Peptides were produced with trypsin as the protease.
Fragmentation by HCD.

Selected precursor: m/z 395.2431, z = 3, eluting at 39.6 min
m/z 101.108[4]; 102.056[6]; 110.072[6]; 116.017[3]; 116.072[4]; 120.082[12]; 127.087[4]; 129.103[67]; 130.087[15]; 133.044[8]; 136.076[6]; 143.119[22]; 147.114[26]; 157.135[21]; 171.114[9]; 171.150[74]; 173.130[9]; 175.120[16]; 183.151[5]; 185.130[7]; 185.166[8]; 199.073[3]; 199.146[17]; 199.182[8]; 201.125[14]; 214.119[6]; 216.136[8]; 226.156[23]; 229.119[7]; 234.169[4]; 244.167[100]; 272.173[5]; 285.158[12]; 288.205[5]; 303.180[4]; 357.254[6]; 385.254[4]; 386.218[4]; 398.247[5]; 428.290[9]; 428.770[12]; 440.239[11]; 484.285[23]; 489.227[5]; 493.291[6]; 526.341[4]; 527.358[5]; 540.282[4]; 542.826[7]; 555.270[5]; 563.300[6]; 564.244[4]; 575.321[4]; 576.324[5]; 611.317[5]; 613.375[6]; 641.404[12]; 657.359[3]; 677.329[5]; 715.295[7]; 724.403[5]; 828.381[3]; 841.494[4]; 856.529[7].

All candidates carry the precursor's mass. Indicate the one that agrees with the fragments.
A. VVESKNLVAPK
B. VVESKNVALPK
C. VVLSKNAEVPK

Choose B, VVESKNVALPK. b and y ions matched in the spectrum: 11 for A, 13 for B and 9 for C.

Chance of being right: 0.99
Fragment matches: 101.108 [K immonium], 102.056 [E immonium], 129.103 [y1-H2O+], 130.087 [y1-NH3+], 143.119 [internal-VA-CO], 147.114 [y1+], 157.135 [internal-AL-CO], 171.114 [internal-VA], 171.150 [a2+], 185.130 [internal-AL], 199.146 [b2+], 201.125 [internal-VE-CO], 214.119 [internal-NV], 216.136 [internal-SK], 226.156 [y2-H2O+], 229.119 [internal-VE], 244.167 [y2+], 285.158 [internal-NVA], 357.254 [y3+], 385.254 [y7++], 428.290 [y4+], 428.770 [y8++], 484.285 [y9-H2O++], 493.291 [y9++], 527.358 [y5+], 542.826 [y10++], 641.404 [y6+], 657.359 [b6+], 856.529 [y8+]